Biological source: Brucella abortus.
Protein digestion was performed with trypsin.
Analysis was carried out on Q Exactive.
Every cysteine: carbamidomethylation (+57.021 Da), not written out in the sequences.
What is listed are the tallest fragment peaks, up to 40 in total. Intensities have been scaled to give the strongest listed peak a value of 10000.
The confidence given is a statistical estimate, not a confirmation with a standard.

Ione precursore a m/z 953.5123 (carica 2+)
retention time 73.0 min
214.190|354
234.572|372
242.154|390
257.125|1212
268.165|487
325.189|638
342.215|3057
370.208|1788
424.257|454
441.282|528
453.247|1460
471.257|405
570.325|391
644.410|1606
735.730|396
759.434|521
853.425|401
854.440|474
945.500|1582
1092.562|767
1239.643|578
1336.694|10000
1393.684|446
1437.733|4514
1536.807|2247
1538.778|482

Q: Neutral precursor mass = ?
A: 1905.010 Da. Working: subtract the proton mass 1.00728 from the m/z, then multiply by 2.

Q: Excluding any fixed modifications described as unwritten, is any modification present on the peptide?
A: Negative.

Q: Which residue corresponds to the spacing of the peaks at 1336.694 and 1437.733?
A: The distance between the peaks is 101.039, which fits the residue mass of threonine (T), 101.048.

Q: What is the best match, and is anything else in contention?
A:
1. AGAGLVTPFFADDAITLAR (high, 99%)

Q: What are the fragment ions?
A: y6 at 644.410, y7 at 759.434, y9 at 945.500, y10 at 1092.562, y11 at 1239.643, y12 at 1336.694, y13 at 1437.733, y14 at 1536.807, b4 at 257.125, b5 at 370.208, b7 at 570.325, y3-NH3 at 342.215

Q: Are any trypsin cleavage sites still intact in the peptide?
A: No.